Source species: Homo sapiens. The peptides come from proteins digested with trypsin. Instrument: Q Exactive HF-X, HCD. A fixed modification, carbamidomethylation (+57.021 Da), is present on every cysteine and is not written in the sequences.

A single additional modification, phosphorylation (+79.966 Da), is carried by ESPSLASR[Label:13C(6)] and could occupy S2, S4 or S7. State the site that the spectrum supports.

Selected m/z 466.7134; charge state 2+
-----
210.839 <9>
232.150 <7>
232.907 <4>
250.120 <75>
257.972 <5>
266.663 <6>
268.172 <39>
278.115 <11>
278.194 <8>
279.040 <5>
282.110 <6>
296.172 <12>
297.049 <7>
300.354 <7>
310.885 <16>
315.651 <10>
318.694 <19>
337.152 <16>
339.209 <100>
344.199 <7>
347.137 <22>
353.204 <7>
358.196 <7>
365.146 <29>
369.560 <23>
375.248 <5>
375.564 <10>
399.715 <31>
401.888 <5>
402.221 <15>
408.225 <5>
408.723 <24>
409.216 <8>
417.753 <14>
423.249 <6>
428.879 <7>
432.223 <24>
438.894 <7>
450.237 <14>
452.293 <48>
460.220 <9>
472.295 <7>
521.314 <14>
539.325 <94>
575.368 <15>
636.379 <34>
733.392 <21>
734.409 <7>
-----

Evidence: y6^2+ at 318.694, y5 at 539.325 and y6 at 636.379. Fits S2. Does not fit S4. S2 accounts for y3 at 339.209, y4 at 452.293 and y5 at 539.325, which S7 cannot do. So it is S2: ES[Phospho]PSLASR[Label:13C(6)].

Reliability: 0.99
Peak labels:
mz,ion
268.172,y2
279.040,b2-18
297.049,b2
318.694,y6^2+
339.209,y3
353.204,y7-98^2+
452.293,y4
521.314,y5-18
539.325,y5
636.379,y6